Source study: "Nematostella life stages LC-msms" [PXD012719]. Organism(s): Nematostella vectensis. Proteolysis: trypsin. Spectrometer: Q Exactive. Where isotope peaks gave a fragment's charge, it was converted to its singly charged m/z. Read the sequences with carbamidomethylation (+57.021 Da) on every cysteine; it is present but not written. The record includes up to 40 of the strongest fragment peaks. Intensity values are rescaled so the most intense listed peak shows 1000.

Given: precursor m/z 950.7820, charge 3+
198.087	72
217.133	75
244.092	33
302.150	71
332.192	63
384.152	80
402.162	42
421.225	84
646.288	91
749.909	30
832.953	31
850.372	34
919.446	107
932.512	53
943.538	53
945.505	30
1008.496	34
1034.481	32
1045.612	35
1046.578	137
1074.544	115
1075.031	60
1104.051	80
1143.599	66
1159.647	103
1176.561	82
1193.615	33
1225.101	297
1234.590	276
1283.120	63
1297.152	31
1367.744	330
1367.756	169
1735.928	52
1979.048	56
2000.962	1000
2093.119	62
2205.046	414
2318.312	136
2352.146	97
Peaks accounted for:
- 2000.96: y18
- 2205.05: y20
- 1225.10: y22²⁺
- 919.45: y9
- 2352.15: y21
- 646.29: b7
- 1176.56: y21²⁺
- 384.15: b5-H2O
- 198.09: b3-H2O
- 302.15: internal-PFG
- 332.19: y3
- 402.16: b5
- 850.37: b9
- 244.09: internal-EN
- 1034.48: y10
Possible sequences:
  GTGADPFGFPTLTRPWDDGSNSLENAK (0.90)
Modified residues: none
Molecular formula: C125H184N34O43
Theoretical neutral mass: 2849.3257 Da
Error: -0.5 ppm
Backbone bonds with an ion: 7 of 26
From protein: Xylose isomerase (NEMVEDRAFT_v1g229384, A7S4Q7)
Observed mass: 2849.324 Da
Stretches of unproven order: G1-D5, G8-F9, P10-D17, G19-E24, N25-K27